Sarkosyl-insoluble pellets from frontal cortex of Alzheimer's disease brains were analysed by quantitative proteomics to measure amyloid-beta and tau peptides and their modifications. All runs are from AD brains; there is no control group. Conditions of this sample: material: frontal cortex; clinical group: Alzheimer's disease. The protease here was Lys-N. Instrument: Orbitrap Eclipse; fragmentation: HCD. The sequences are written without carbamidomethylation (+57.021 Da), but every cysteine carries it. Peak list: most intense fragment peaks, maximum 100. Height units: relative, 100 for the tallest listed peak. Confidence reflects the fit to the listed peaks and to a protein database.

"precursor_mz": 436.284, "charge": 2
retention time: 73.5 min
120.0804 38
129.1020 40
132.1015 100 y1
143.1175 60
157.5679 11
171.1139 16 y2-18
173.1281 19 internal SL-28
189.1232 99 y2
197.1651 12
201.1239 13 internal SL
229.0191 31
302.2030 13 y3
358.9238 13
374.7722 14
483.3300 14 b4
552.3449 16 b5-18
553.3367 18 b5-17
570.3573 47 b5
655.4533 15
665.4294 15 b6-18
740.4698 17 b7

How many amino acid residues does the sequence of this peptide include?
A total of 8 residues.

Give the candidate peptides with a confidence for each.
KLLQSLGL - firm, 99%

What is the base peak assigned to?
At m/z 132.1015: y1, corresponding to the last residue (L), charge 1+.

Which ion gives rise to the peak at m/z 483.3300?
The signal at m/z 483.3300 is annotated b4: the first 4 residues (KLLQ), charge 1+.

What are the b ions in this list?
b4, b5 and b7.

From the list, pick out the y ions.
y1, y2 and y3.